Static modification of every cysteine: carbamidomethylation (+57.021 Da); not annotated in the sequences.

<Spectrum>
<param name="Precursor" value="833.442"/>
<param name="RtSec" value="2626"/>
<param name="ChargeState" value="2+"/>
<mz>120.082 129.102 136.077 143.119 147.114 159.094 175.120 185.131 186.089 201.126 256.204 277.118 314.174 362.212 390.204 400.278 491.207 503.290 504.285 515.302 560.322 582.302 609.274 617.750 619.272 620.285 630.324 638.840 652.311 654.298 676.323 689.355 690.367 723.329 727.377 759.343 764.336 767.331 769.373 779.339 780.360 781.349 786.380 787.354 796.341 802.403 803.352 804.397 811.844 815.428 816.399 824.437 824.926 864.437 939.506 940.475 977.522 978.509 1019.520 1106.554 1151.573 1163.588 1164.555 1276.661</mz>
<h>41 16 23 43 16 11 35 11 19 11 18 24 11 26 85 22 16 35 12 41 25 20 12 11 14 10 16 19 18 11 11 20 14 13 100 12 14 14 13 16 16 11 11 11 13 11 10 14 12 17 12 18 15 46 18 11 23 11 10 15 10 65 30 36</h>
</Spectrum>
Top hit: [+27.9949]-TFIIGELHPDDRPK
Certainty: 90%
Modifications: formylation on the N-terminus
Elemental formula: C75H116N20O23
Share of listed intensity explained: 53%
Bonds covered: 10 of 13
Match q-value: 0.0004
Organism: Homo sapiens
Neutral mass: 1664.869 Da
Stretches of unproven order: T1-F2, D11-P13
Labelled peaks:
- y1+ +K, 147.11
- y4+ +DRP, 515.30
- y5+ +D, 630.32
- y6+ +P, 727.38
- y7+ +H, 864.44
- y8+ +L, 977.52
- y9+ +E, 1106.55
- y10+ +G, 1163.59
- y10++, 582.30
- y11+ +I, 1276.66
- y11++, 638.84
- b2+ +[+27.9949]-TF, 277.12
- b3+ +I, 390.20
- b4+ +I, 503.29
- b6+ +GE, 689.36
- b8+ +LH, 939.51
- b10+ +PD, 1151.57
- y1-H2O+, 129.10
- a3+, 362.21
- precursor-H2O++, 824.44
- precursor-NH3++, 824.93
- imm F, 120.08

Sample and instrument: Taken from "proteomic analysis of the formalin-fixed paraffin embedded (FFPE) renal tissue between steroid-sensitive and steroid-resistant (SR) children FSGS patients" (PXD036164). The sample is from Homo sapiens. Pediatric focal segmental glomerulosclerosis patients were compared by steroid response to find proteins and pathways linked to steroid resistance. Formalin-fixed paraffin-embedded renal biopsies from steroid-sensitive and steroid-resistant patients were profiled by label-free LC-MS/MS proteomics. Sample conditions: material: kidney biopsy, formalin-fixed paraffin-embedded; clinical group: focal segmental glomerulosclerosis (children). The digestion used trypsin. MS/MS on Q Exactive HF, fragmentation by HCD.